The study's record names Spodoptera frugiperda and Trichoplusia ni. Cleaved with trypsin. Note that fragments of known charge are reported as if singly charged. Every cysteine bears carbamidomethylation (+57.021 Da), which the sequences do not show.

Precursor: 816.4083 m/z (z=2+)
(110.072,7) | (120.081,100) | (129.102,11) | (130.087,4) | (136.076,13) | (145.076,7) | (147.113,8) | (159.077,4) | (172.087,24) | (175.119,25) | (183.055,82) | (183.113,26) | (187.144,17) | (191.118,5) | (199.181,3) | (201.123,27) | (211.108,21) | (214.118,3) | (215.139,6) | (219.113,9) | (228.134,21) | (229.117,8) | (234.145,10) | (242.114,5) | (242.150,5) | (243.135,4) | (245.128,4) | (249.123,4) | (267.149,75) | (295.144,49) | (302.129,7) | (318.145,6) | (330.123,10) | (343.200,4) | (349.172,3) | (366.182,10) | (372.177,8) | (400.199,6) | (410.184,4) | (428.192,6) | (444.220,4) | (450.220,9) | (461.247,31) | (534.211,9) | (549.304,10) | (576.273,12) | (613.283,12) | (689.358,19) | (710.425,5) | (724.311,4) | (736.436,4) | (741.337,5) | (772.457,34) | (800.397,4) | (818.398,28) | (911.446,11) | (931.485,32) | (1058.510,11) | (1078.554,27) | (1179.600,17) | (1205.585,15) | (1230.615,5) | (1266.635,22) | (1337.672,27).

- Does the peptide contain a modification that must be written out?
  No, none.

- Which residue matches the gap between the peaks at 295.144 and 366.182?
  That is a gap of 71.038, so it matches alanine (A) (residue mass 71.037).

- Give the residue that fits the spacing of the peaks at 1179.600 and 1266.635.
  The match is serine (S): gap 87.035, residue mass 87.032.

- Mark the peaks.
  175.119 y(1)+ | 461.247 y(4)+ | 576.273 y(5)+ | 689.358 y(6)+ | 818.398 y(7)+ | 931.485 y(8)+ | 1078.554 y(9)+ | 1179.600 y(10)+ | 1266.635 y(11)+ | 1337.672 y(12)+ | 295.144 b(2)+ | 366.182 b(3)+ | 444.220 y(4)-NH3+ | 800.397 y(7)-H2O+ | 267.149 a(2)+ | 159.077 internal AS | 191.118 internal FA-CO | 201.123 internal ID-CO | 215.139 internal LE-CO | 219.113 internal FA | 229.117 internal ID | 243.135 internal LE | 249.123 internal TF | 120.081 immonium F

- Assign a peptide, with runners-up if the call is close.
  FFASTFLEIDNTAR - 0.99